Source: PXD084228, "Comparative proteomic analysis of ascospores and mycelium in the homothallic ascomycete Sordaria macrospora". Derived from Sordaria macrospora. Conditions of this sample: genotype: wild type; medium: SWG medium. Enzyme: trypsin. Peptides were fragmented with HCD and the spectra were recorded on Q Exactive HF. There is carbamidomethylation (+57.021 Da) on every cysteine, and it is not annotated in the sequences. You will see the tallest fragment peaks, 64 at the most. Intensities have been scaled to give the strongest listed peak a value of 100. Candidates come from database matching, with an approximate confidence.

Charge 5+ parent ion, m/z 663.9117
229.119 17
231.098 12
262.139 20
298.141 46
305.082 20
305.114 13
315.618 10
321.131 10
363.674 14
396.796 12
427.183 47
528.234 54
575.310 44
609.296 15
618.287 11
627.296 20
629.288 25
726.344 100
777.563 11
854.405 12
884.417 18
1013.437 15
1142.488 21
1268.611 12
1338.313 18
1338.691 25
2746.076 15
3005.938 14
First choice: DLPEAETVSKDETSLAETEKEESAPTHEDK
Probability correct: 0.90
Also possible: none close
Formula: C137H219N35O60 | Calculated monoisotopic mass: 3314.5161 Da | Precursor mass error: +1.8 ppm | Bond coverage: 8 of 29 | From protein: AMP-activated protein kinase glycogen-binding domain-containing protein (SMACR_07073, A0A8S8ZLW7) | Location: 455-484 | Neutral mass: 3314.522 Da | Residues the ladder does not order: D1-L2, P3-K20, S23-A24, H27-E28, D29-K30
Fragment matches: 726.344 y6 | 528.234 y4 | 427.183 int. PEAE | 298.141 int. PEA | 629.288 y5 | 1142.488 y10 | 262.139 y2 | 627.296 y11-NH3(2+) | 884.417 y8 | 229.119 b2 | 1013.437 y9 | 363.674 y6(2+) | 231.098 int. ET | 618.287 y28(5+)